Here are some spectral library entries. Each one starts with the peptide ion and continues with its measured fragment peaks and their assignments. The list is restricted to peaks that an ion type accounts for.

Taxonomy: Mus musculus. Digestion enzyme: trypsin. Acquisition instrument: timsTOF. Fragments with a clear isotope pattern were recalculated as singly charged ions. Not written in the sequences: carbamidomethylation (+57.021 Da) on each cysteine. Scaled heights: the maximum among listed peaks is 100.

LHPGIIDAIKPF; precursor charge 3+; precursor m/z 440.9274
peak 110.07 27 immonium H
peak 120.08 100 immonium F
peak 166.09 12 y1
peak 251.15 60 b2
peak 263.14 34 y2
peak 268.16 13 int. PGI
peak 391.23 14 y3
peak 405.22 10 b4
peak 490.31 7 a5
peak 518.31 28 b5
Assignment confidence: almost certain

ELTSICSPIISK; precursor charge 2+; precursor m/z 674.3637
peak 102.06 24 a1
peak 129.10 34 y1-H2O
peak 130.09 11 y1-NH3
peak 133.04 11 immonium C(cam)
peak 147.11 24 y1
peak 173.13 31 int. SI-CO
peak 189.09 11 int. TS
peak 201.12 27 int. SI
peak 215.14 100 a2
peak 225.12 15 b2-H2O
peak 234.14 32 y2
peak 243.13 41 b2
peak 326.17 22 b3-H2O
peak 347.23 17 y3
peak 413.20 17 b4-H2O
peak 557.37 33 y5
peak 644.40 31 y6
peak 804.43 80 y7
peak 917.51 26 y8
peak 1004.55 28 y9
peak 1105.59 30 y10
Assignment confidence: almost certain